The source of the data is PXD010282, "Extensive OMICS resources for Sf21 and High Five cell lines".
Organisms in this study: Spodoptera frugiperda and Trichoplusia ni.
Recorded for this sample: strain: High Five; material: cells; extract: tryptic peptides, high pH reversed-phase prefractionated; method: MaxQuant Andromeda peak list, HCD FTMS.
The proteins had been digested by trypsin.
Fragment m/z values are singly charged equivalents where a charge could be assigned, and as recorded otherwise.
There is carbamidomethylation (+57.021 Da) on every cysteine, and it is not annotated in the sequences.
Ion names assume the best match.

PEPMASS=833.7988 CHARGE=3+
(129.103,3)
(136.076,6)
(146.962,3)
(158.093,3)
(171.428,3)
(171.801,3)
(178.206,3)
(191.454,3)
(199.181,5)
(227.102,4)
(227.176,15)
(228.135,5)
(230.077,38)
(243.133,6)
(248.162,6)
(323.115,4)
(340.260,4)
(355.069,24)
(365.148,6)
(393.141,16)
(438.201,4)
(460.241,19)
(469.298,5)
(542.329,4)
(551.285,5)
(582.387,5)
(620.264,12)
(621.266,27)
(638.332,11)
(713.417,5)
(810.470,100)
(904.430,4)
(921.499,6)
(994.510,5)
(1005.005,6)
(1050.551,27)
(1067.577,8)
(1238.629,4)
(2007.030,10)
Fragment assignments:
- 713.417: y6
- 810.470: y7
- 1067.577: y9
- 227.176: b2
- 340.260: b3
- 469.298: b4
- 582.387: b5
- 129.103: y1-H2O
- 921.499: y8-H2O
- 1050.551: y9-NH3
- 199.181: a2
- 227.102: internal EP
- 228.135: internal LN
- 243.133: internal LE
- 438.201: internal PPDQ
- 551.285: internal PPDQI
Proposed sequence: LLLELNPAVQGNAVQEPPDQILK
Estimated confidence: highly likely
Modifications: none
Formula: C112H187N29O35
Error: +0.1 ppm
Explained intensity: 48%
From protein: NEDD8-activating enzyme E1 regulatory subunit (LOC113495846, A0A7E5VQM0)